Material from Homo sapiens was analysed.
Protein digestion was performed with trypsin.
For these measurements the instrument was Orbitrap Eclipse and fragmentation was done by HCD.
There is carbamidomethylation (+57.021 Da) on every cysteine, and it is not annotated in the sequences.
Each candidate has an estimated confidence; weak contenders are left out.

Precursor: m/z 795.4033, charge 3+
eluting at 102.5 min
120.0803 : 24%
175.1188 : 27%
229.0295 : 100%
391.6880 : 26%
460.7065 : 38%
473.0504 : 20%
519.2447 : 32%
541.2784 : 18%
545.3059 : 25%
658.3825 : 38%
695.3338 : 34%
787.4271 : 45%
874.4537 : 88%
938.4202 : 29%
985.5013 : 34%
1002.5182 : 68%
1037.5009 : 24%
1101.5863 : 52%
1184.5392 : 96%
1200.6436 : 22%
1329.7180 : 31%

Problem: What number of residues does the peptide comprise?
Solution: It has 21 residues.

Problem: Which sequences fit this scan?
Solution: HSIDEISSSVEVVQSEIEQLR (99%)

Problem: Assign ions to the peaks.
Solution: y1 at 175.1188; b7^2 at 391.6880; b10-18^2 at 519.2447; y4 at 545.3059; y5 at 658.3825; b6 at 695.3338; y6 at 787.4271; y7 at 874.4537; b9-18 at 938.4202; y8-17 at 985.5013; y8 at 1002.5182; b10-18 at 1037.5009; y9 at 1101.5863; b11 at 1184.5392; y10 at 1200.6436; y11 at 1329.7180

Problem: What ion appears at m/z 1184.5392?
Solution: The signal at m/z 1184.5392 is annotated b11: the first 11 residues (HSIDEISSSVE), charge 1+.

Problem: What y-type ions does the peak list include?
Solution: y1, y4, y5, y6, y7, y8, y9, y10 and y11.